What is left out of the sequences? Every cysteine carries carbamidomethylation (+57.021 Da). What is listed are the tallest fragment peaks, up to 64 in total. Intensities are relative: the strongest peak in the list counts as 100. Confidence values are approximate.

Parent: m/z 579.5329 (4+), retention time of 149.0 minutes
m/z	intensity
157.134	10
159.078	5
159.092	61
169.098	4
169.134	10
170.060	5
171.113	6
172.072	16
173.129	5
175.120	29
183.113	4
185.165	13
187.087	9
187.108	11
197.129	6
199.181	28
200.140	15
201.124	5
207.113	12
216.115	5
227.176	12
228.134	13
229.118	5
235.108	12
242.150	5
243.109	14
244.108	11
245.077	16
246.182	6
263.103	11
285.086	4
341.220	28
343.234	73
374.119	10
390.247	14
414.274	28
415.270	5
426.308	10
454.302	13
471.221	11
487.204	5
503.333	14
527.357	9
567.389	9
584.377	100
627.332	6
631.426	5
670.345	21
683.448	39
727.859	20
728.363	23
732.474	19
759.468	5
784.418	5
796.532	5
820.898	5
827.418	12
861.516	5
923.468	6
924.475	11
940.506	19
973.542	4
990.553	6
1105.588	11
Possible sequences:
1. NGALDFGWDSFDEETKLSKR [highly likely, 90%]
Modified residues: none
Molecular formula: C102H151N27O35
Monoisotopic mass: 2314.0866 Da
Precursor error: +6.9 ppm
Backbone bonds with an ion: 14 of 19
Neutral mass: 2314.102 Da
Assignments: 175.120 y1 +R; 390.247 y3 +SK; 503.333 y4 +L; 631.426 y5 +K; 732.474 y6 +T; 861.516 y7 +E; 990.553 y8 +E; 1105.588 y9 +D; 670.345 y11++ +SF; 727.859 y12++ +D; 820.898 y13++ +W; 172.072 b2 +NG; 243.109 b3 +A; 471.221 b5 +LD; 973.542 y8-NH3; 242.150 GAL internal; 343.234 TKL internal; 374.119 DEE internal; 159.092 Imm-W; 728.363 y12++ M+1

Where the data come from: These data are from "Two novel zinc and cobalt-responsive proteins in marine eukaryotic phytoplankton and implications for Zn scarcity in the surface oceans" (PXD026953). Sample details: organism: Thalassiosira pseudonana; strain: CCMP1335; material: whole cells; treatment: cobalt added (no zinc); time: log phase; medium: EDTA-buffered trace metal seawater medium. The digest was prepared with trypsin. Instrument for these spectra: Q Exactive.